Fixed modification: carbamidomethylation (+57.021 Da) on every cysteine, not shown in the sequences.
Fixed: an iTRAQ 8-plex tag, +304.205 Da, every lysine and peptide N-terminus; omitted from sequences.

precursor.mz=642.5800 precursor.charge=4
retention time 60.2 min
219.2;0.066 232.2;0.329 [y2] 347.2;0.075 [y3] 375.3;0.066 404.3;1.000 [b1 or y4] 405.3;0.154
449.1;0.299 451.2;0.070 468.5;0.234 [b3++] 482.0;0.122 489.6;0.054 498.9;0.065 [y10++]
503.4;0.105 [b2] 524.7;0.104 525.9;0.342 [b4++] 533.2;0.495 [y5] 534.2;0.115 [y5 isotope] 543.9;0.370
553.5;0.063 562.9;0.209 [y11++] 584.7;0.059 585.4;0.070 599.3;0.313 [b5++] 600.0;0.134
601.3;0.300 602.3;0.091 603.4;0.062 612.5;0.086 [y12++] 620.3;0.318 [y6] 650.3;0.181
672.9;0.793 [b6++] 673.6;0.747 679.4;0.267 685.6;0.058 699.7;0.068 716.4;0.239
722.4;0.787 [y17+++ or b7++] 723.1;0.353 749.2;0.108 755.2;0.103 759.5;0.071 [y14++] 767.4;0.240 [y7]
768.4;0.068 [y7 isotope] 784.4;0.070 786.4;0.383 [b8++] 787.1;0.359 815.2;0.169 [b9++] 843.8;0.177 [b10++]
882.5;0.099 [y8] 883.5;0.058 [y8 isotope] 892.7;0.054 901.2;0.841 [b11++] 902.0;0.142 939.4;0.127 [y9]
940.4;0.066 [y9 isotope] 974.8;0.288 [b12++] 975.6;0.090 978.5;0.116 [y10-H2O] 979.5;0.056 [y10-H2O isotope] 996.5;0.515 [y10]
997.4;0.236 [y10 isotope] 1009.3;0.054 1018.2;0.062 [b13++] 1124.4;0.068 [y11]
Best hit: VVKDFM(+15.99)VQGGDFSEGN(+0.98)GR
Certainty: 0.98
Alternatives: none
Molecular formula: C97[13C]14H175N29[15N]2O36S
Calculated mass: 2566.2947 Da
Share of listed intensity explained: 64%
Bonds covered: 14 of 17
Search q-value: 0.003
Measured neutral mass: 2566.291 Da
Order not fixed by the main ion series: V1-V2, E14-G15, G17-R18

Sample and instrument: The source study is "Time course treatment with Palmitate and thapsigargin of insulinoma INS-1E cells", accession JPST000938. Sample organism: Rattus rattus. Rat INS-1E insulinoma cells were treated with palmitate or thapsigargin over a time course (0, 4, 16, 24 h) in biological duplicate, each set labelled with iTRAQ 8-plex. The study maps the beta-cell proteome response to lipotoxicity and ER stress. The sample: material: INS-1E insulinoma cells; strain: INS-1E. Digestion: trypsin. The fragmentation method was CID, and the measurements were made on LTQ Orbitrap Velos. Fragments were measured at unit resolution, so match them within 0.5 m/z.